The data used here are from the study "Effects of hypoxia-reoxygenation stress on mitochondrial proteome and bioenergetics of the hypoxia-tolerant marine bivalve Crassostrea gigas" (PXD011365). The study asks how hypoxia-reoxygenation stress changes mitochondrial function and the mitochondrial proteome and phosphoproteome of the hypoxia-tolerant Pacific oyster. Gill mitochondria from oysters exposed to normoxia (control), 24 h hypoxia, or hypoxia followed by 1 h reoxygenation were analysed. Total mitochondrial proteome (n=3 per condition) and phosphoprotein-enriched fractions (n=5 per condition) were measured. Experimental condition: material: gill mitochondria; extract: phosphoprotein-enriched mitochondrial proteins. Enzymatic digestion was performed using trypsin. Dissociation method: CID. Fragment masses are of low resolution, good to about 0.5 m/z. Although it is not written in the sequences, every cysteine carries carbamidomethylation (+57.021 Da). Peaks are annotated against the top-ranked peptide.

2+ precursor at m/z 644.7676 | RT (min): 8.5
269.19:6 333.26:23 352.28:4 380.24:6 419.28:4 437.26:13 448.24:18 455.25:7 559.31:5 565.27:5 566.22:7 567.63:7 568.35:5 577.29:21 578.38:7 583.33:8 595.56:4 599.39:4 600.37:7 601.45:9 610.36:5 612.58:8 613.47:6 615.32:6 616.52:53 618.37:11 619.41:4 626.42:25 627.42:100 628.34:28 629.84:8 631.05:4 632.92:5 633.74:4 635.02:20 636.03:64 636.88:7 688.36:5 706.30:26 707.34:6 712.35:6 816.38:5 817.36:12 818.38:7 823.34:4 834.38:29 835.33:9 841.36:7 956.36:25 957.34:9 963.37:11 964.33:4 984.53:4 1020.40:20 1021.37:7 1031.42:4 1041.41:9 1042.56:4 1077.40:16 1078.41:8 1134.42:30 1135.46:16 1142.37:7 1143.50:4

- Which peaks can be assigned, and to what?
  636.03 -> precursor-18^2+, 616.52 -> y12^2+, 1134.42 -> y11, 834.38 -> y7, 706.30 -> y6, 956.36 -> b10, 333.26 -> y3, 577.29 -> y5, 1020.40 -> y9, 448.24 -> y4, 1135.46 -> y11 isotope, 1077.40 -> y10, 437.26 -> b6-18, 817.36 -> y7-17, 963.37 -> y8, 835.33 -> y7 isotope, 957.34 -> b10 isotope, 1078.41 -> y10 isotope, 583.33 -> b7, 578.38 -> y5 isotope, 1021.37 -> y9 isotope, 818.38 -> y7-17 isotope, 1142.37 -> b12, 455.25 -> b6, 841.36 -> b9, 566.22 -> b7-17, 707.34 -> y6 isotope, 712.35 -> b8, 269.19 -> b4, 688.36 -> y6-18, 816.38 -> y7-18, 565.27 -> b7-18, 1143.50 -> b12 isotope, 964.33 -> y8 isotope, 823.34 -> b9-18

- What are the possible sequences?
  GPGGGEQEEDGEK (confidence 99%)

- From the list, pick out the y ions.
  y3, y4, y5, y6, y7, y8, y9, y10, y11 and y12.